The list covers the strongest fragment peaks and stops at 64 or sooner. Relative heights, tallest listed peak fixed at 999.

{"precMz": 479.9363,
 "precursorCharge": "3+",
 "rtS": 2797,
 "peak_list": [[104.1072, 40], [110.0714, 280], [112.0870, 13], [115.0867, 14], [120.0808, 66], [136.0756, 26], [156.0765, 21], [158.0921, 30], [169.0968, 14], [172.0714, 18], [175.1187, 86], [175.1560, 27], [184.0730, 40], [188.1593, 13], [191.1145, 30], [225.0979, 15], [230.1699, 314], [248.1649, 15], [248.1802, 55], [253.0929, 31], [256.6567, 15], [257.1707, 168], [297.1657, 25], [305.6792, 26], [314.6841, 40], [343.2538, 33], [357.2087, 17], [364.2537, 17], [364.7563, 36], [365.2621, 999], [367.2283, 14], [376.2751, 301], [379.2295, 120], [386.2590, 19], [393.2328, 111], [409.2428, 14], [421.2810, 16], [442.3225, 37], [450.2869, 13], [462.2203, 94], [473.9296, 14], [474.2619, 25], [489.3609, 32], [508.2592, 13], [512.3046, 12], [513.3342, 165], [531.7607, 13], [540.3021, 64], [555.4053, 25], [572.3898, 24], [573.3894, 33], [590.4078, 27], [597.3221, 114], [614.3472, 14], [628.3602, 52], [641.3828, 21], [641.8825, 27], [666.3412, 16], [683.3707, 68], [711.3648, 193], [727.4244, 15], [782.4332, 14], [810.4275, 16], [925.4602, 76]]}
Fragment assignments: 110.0714 Imm-H | 120.0808 Imm-F | 136.0756 Imm-Y | 172.0714 GN internal | 225.0979 DH-CO internal | 230.1699 cleaved tag | 253.0929 DH internal | 257.1707 y2++ | 305.6792 y3-H2O++ | 314.6841 y3++ | 376.2751 y1 | 393.2328 b1 | 473.9296 precursor-H2O+++ | 474.2619 precursor-NH3+++ | 512.3046 a2 | 513.3342 y2 | 531.7607 b7++ | 540.3021 b2 | 597.3221 b3 | 628.3602 y3 | 683.3707 a4 | 711.3648 b4 | 727.4244 y4 | 782.4332 a5 | 810.4275 b5 | 925.4602 b6
Potential peptides:
1. (+229.16)-YFGNVDHK(+229.16) (confidence 99%)
Modified residues: a TMT 6/10/11-plex tag on the N-terminus and a TMT 6/10/11-plex tag on K8 | Elemental formula: C61[13C]8H102N14[15N]2O17 | Matched intensity: 52% | Backbone bonds with an ion: 7 of 7 | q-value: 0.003 | From protein: MATH and LRR domain-containing protein PFE0570w (PFE0570w, Q8I3Z1) | Observed mass: 1436.787 Da | Peptide ends: one end was not made by the enzyme

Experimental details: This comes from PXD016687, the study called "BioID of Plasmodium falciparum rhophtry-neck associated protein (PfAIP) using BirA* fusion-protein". The sample is from Plasmodium falciparum. Schizont-stage infected erythrocytes purified, lysed; streptavidin pull-down of biotinylated proteins, on-bead trypsin digestion, TMT6plex labelling and pooling; nanoLC C18 (HSS T3), Q Exactive Plus, positive DDA. Conditions of this sample: material: schizont-infected erythrocytes; genotype: PfAIP-2xFKBP-GFP with mCherry-FRB-BirA* ligase; extract: streptavidin enrichment of biotinylated proteins; method: TMT labelling, nanoLC-MS/MS Q Exactive Plus, positive DDA; mixed samples: rapalog-treated and untreated. Digestion protease: trypsin.